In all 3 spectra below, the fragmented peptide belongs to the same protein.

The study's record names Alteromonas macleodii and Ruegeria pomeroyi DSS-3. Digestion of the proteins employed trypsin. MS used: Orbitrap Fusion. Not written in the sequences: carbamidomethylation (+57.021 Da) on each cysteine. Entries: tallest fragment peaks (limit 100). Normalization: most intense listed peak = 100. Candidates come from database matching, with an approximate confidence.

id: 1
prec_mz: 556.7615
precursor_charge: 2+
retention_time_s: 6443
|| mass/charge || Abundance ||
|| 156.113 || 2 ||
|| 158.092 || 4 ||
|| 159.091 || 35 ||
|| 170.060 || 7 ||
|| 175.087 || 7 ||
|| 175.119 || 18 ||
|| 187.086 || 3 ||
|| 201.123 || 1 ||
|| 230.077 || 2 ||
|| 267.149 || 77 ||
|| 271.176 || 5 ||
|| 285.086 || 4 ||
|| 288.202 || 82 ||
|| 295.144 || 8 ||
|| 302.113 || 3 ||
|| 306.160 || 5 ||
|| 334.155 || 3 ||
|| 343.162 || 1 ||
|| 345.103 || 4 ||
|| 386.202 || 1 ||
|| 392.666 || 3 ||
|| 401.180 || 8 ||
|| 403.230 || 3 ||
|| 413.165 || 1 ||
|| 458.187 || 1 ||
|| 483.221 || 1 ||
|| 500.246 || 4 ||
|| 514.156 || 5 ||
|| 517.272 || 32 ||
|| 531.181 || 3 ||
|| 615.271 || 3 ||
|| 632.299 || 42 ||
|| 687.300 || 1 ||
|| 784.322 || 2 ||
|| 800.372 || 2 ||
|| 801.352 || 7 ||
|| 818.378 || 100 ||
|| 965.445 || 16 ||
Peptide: FFWDNDLR
Match probability: 99%
Matched peaks:
ion	m/z
y1	175.119
y2	288.202
y3	403.230
y4	517.272
y5	632.299
y6	818.378
y7	965.445
b2	295.144
y1-NH3	158.092
y2-NH3	271.176
y3-NH3	386.202
y4-NH3	500.246
y5-NH3	615.271
y6-H2O	800.372
y6-NH3	801.352
y6-NH3++	401.180
a2	267.149
int DN	230.077
int WD	302.113
int FW-CO	306.160
int FW	334.155
int NDL	343.162
int DND	345.103
int DNDL	458.187
int WDND	531.181
immonium W	159.091

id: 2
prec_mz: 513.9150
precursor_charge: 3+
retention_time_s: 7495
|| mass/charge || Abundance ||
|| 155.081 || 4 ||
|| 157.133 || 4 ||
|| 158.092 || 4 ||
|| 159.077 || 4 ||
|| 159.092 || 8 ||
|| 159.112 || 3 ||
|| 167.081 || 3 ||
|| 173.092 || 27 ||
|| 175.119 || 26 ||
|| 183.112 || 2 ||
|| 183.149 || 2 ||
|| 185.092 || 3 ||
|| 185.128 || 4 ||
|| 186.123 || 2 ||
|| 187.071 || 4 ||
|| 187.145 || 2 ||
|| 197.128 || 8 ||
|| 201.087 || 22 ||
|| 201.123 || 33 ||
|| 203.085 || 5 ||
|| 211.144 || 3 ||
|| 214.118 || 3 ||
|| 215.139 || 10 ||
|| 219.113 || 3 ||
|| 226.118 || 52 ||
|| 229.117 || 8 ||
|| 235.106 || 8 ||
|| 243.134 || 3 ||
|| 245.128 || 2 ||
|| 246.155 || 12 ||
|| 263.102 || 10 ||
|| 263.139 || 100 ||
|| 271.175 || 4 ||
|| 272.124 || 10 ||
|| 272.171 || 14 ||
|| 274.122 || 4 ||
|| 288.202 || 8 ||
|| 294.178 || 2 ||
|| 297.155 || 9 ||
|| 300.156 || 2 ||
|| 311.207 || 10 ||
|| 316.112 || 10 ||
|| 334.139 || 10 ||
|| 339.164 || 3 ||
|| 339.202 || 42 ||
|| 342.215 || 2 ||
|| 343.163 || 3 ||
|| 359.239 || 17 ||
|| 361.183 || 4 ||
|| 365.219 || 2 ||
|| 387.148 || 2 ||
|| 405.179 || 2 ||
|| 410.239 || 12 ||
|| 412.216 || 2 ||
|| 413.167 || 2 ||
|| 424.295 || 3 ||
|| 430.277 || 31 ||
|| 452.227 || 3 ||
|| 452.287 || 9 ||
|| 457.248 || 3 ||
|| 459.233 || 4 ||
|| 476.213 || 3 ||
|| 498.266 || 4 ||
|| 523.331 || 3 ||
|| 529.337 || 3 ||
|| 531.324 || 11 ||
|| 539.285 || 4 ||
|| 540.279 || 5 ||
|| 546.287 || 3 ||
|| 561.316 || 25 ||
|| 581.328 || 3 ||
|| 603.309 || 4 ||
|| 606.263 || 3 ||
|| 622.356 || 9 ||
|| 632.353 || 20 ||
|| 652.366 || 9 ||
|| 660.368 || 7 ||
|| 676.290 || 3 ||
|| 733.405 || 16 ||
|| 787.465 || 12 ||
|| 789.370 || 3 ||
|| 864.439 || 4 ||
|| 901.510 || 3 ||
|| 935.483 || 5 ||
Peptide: AEDFAAAMTAMAALR
Match probability: 99%
Matched peaks:
ion	m/z
y1	175.119
y2	288.202
y3	359.239
y4	430.277
y5	561.316
y6	632.353
y7	733.405
y8	864.439
y9	935.483
y11++	539.285
b2	201.087
b3	316.112
b7	676.290
y1-NH3	158.092
y2-NH3	271.175
y3-NH3	342.215
y9-H2O++	459.233
a2	173.092
int AAA	214.118
int AAM	274.122
int DFA	334.139
int FAAA	361.183
int DFAA	405.179

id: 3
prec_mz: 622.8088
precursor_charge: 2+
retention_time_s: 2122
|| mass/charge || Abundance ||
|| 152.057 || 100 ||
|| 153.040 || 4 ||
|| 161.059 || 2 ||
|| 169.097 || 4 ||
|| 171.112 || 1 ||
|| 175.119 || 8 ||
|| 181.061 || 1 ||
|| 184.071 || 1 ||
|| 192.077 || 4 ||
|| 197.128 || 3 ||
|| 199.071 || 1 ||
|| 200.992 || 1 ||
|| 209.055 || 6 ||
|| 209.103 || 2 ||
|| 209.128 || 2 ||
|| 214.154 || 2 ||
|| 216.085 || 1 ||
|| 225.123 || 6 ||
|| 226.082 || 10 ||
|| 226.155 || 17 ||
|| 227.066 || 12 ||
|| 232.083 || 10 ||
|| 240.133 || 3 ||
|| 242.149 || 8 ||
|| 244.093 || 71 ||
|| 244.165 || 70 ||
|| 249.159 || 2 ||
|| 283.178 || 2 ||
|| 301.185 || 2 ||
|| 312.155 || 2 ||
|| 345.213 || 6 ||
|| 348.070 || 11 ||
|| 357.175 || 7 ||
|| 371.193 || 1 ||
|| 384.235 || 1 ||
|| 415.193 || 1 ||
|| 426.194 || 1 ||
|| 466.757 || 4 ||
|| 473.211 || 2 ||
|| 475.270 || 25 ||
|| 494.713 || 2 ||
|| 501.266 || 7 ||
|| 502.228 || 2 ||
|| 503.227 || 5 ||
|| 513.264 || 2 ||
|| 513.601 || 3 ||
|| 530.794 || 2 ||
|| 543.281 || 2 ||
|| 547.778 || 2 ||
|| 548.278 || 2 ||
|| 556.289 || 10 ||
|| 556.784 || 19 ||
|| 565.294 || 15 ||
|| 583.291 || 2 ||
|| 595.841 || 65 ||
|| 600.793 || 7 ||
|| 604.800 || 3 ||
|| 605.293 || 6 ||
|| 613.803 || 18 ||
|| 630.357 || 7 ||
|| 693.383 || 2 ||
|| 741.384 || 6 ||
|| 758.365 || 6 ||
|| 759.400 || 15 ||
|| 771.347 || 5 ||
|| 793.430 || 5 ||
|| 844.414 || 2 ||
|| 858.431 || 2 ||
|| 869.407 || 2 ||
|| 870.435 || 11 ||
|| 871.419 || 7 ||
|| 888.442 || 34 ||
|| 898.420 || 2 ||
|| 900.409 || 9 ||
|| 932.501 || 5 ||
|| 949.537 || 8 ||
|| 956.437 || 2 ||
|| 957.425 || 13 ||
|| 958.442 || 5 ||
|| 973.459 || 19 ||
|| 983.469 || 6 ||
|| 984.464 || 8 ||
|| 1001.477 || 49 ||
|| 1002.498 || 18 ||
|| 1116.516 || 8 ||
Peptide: DQLEERETPK
Match probability: 99%
Matched peaks:
ion	m/z
y2	244.165
y3	345.213
y5	630.357
y6	759.400
y7	888.442
y8++	501.266
y9++	565.294
b2	244.093
b3	357.175
b7	900.409
y2-H2O	226.155
y6-H2O	741.384
y7-H2O	870.435
y7-NH3	871.419
y9-H2O++	556.289
y9-NH3++	556.784
b2-H2O	226.082
b2-NH3	227.066
precursor-H2O++	613.803
int QLE	371.193
int EER	415.193

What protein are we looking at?
Glycine--tRNA ligase beta subunit (glyS, Q5LTQ5, Ruegeria pomeroyi).

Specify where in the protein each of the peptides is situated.
DQLEERETPK (94-103), FFWDNDLR (327-334), AEDFAAAMTAMAALR (676-690).

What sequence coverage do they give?
A total of 33 of 735 residues (4%).